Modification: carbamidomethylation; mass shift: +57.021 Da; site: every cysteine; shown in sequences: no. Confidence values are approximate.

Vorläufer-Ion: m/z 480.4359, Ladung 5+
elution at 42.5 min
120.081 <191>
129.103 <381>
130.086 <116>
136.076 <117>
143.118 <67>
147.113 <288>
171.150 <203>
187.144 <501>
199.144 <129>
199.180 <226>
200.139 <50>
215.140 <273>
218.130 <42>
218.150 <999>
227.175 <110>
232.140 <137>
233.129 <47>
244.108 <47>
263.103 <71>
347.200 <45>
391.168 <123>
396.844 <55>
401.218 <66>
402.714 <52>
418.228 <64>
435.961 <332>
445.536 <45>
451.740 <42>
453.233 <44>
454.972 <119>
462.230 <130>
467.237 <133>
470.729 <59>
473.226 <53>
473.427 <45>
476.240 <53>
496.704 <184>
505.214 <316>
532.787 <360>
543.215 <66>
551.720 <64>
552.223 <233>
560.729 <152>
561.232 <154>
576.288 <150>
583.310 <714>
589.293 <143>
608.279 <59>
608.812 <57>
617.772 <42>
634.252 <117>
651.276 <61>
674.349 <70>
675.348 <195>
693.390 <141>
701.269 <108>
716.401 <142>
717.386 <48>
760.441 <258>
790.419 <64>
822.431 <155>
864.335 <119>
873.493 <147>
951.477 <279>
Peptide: KM(ox)DQDKDDQITLEEFKEAAK, probability 0.99
Modified residues: oxidation on M2 | Monoisotopic mass: 2397.1370 Da | Precursor mass error: +2.6 ppm | Matched intensity: 59% | Bond coverage: 12 of 19 | Protein match: Hippocalcin-like protein 4 (HPCAL4, Q9UM19) | Position in protein: 157-176 | Neutral mass: 2397.143 Da
Peaks accounted for: 218.150 [y2], 583.310 [y10++], 187.144 [internal IT-CO], 129.103 [y1-H2O], 532.787 [y9++], 147.113 [y1], 951.477 [y8], 215.140 [internal IT], 552.223 [b9-NH3++], 120.081 [immonium F], 496.704 [b8++], 822.431 [y7], 561.232 [b9++ isotope], 560.729 [b9++], 693.390 [y6], 467.237 [y8-H2O++], 391.168 [b3], 634.252 [b5], 130.086 [y1-NH3], 418.228 [y4], 551.720 [b9-H2O++], 608.279 [b10-H2O++], 473.226 [internal TLEE], 476.240 [y8++], 402.714 [y7-H2O++], 200.139 [y2-H2O], 347.200 [y6++], 445.536 [b11+++]

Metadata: The biological material was derived from Homo sapiens. The enzyme used for digestion was trypsin. For these spectra the fragmentation method was HCD.